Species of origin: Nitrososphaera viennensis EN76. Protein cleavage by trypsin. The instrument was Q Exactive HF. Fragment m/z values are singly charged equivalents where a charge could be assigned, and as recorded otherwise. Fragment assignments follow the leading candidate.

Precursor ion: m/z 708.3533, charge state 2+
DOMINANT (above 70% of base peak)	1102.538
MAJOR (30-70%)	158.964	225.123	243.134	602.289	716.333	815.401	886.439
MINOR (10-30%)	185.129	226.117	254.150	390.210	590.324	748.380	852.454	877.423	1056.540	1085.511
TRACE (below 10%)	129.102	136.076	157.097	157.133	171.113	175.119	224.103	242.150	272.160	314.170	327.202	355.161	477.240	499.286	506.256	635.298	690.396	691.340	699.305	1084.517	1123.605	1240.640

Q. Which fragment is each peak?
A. 506.256 y5; 635.298 y6; 748.380 y7; 877.423 y8; 1102.538 y10; 243.134 b2; 314.170 b3; 129.102 y1-H2O; 1084.517 y10-H2O; 1085.511 y10-NH3; 225.123 b2-H2O; 355.161 int. PQE

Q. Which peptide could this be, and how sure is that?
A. [Acetyl]-SLAPQELENSASK, high